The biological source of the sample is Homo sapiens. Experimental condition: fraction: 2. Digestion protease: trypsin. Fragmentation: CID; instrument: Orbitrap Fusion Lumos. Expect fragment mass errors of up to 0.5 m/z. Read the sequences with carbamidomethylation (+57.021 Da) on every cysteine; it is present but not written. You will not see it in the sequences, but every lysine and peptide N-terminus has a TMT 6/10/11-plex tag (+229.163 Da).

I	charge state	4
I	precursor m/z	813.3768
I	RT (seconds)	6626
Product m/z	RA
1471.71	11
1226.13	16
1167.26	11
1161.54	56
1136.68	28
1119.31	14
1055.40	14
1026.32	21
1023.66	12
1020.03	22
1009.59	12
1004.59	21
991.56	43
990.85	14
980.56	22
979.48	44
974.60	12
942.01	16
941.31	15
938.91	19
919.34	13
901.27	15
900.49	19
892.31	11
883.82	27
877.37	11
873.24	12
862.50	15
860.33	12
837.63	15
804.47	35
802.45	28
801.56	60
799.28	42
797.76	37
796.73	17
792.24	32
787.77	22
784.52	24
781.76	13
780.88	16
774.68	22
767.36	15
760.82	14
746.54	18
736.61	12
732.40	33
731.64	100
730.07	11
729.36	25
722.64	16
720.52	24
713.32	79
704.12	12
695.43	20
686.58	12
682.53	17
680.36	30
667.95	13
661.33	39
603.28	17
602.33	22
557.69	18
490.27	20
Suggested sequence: M[+15.9949]LTESGDPEEEEEEEEELVDPLTTVR
Confidence: highly likely, 90%
Elemental formula: C132[13C]4H217N30[15N]O58S
Calculated monoisotopic mass: 3249.4809 Da
Error: -0.9 ppm
Intensity explained: 22%
Cleavages seen: 9 of 25
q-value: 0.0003
Residues the ladder does not order: M1-L2, T3-E4, S5-D7, P8-E9, E17-L18, P21-R26
Identified fragments: y6+ 686.58, y7+ +D 801.56, y8+ +V 900.49, y17++ 1023.66, y19++ +PE 1136.68, b2+ +M[+15.9949]L 490.27, b4+ +TE 720.52, b7+ +SGD 979.48, b15++ 990.85, b16++ +E 1055.40, y7-NH3+ 784.52, b18-H2O++ 1167.26, y7+ isotope 802.45, b7+ isotope 980.56